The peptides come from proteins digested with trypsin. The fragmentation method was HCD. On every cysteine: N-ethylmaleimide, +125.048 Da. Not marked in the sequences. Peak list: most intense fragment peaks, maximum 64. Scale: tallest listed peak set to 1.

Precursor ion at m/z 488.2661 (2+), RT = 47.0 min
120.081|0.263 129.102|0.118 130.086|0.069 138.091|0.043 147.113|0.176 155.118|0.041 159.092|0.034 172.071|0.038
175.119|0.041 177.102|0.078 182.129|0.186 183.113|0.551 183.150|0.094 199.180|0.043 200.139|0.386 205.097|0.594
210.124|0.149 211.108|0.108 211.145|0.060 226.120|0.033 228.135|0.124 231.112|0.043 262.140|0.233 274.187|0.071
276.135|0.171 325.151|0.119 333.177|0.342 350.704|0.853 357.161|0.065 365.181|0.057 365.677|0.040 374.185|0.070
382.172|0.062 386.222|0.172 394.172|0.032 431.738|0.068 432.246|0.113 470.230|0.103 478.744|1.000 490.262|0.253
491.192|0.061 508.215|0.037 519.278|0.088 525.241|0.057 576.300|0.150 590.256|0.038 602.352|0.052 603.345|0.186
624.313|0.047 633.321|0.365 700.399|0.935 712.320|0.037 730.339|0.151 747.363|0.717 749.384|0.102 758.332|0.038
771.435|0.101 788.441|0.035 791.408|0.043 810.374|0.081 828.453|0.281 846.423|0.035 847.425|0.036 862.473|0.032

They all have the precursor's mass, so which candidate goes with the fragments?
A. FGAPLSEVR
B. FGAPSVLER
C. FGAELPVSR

A, sequence FGAPLSEVR.

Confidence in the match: almost certain
Fragment assignments: imm. F = 120.081; y1 = 175.119; a2 = 177.102; b2 = 205.097; internal GAP = 226.120; y2 = 274.187; b3 = 276.135; y6^2 = 350.704; y7^2 = 386.222; y4 = 490.262; y5 = 603.345; y6 = 700.399; y7 = 771.435; y8 = 828.453